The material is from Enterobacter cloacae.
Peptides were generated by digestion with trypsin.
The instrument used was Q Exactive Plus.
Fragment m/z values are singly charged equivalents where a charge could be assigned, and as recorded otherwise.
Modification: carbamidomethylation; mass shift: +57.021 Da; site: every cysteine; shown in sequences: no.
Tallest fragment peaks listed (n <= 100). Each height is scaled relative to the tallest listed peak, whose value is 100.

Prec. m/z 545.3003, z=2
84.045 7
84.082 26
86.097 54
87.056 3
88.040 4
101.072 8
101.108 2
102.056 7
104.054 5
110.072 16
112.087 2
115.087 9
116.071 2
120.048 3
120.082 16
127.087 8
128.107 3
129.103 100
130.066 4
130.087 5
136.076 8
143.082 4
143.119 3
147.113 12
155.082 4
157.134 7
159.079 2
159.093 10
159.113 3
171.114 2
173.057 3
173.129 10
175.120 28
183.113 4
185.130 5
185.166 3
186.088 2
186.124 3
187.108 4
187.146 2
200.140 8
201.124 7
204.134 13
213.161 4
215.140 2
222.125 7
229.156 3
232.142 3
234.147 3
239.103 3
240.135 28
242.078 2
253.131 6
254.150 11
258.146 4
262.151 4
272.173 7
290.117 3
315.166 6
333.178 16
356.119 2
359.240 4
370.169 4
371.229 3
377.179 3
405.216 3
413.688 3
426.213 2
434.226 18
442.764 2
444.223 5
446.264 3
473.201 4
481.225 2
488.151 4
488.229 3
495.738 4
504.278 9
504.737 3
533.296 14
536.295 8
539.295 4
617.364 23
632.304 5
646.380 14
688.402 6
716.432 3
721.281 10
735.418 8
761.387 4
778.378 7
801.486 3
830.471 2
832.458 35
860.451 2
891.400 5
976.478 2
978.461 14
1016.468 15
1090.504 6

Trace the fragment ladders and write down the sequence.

Precursor at m/z 545.3003 and 2+, hence neutral mass 1088.586 Da.

y ladder, read from the C-terminal end, beginning with water plus a proton (19.018):
y1 147.113: +128.095 = K
y2 204.134: +57.021 = G
y3 333.178: +129.044 = E
y4 434.226: +101.048 = T
y5 533.296: +99.070 = V
y6 646.380: +113.084 = L/I
y7 832.458: +186.078 = W
Delta mass, final y ion to intact peptide (MH+): 257.14 = a gap (could be A + W, or E + K, or R + T, in either order)

Beginning at a proton (1.007), read the b ions from the N-terminus:
b2 258.146: +257.139 = a gap (could be E + K, or R + T, in either order)
b3 444.223: +186.077 = W

That gives [257.139]WLVTEGK; these steps do not settle the rest. L is written for L/I.

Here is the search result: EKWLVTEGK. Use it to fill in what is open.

257.139: EK, 257.138 by calculation
Total: 1088.587 Da calculated, 1088.586 Da from the precursor.

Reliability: 0.99
Peaks accounted for: y1-H2O 129.103, immonium L/I 86.097, y7 832.458, b2-H2O 240.135, immonium K-NH3 84.082, y4 434.226, y3 333.178, y5 533.296, y6 646.380, y2 204.134, y1 147.113, immonium W 159.093, parent-H2O^2 536.295, immonium E-H2O 84.045, a1 102.056, y3-H2O 315.166, b3 444.223, y1-NH3 130.087, b2 258.146, b4-H2O 539.295, y2-NH3 187.108, y2-H2O 186.124, b3-H2O 426.213, immonium K 101.108